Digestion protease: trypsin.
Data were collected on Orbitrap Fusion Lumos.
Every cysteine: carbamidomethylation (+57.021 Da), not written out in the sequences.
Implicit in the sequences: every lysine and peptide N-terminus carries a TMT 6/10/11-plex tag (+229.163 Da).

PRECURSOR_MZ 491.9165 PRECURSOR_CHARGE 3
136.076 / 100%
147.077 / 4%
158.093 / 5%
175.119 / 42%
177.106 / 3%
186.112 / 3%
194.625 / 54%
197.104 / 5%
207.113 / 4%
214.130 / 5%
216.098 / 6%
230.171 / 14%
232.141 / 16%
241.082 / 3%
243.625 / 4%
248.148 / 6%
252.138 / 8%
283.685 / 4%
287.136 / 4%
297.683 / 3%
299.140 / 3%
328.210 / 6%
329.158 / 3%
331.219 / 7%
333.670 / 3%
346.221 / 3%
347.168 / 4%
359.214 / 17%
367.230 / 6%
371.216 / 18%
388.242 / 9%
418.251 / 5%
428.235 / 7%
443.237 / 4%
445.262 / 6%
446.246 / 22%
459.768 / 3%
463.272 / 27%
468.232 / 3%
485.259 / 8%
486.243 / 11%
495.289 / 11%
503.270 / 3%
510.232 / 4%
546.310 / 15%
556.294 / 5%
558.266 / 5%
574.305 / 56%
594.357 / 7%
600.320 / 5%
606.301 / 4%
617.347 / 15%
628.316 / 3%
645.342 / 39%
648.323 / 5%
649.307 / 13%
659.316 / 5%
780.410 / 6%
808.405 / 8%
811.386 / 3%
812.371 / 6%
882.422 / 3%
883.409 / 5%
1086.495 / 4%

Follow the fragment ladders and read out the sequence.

The precursor at m/z 491.9165, charge 3+, has a neutral mass of 1472.728 Da.

Start at 19.018 (water plus a proton) and follow the y series from the C-terminus:
y1 175.119: +156.101 = R
y2 331.219: +156.100 = R
y3 388.242: +57.023 = G
y4 503.270: +115.028 = D
Step from the final y ion to the whole peptide (MH+): 970.46 = an unassigned stretch

b ladder (N-terminus first), start = proton (1.007):
b1 359.214: +358.207 = E with the terminal +229.16
b2 446.246: +87.032 = S
b3 574.305: +128.059 = Q
b4 645.342: +71.037 = A
b5 808.405: +163.063 = Y
b7 1086.495: +278.090 = perhaps D + Y, or F + M, or M + M(+15.99) (order unknown)
Whole peptide (MH+, less water) minus the last b ion: 369.23 = an unassigned stretch

From b 808.405, y 503.270 and the neutral mass: 163.07 = Y

ESQAYYDGRR, calculated mass 1472.721 Da, is the peptide that was matched.

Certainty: firm, 99%
Peak labels:
136.076	Imm-Y
574.305	b3
194.625	y3++
175.119	y1
645.342	b4
446.246	b2
371.216	y3-NH3
359.214	b1
546.310	a3
617.347	a4
230.171	whole tag
649.307	y5-NH3
486.243	p-NH3+++
388.242	y3
485.259	y4-H2O
252.138	y4++
808.405	b5
428.235	b2-H2O
331.219	y2
216.098	internal SQ
812.371	y6-NH3
780.410	a5
556.294	b3-H2O
158.093	y1-NH3
648.323	y5-H2O
883.409	y7-NH3
558.266	y9++
418.251	a2
214.130	internal GR
287.136	internal SQA
243.625	y4-NH3++
1086.495	b7
628.316	b4-NH3
186.112	y3-NH3++
329.158	internal DGR
333.670	y5++
882.422	y7-H2O
811.386	y6-H2O
503.270	y4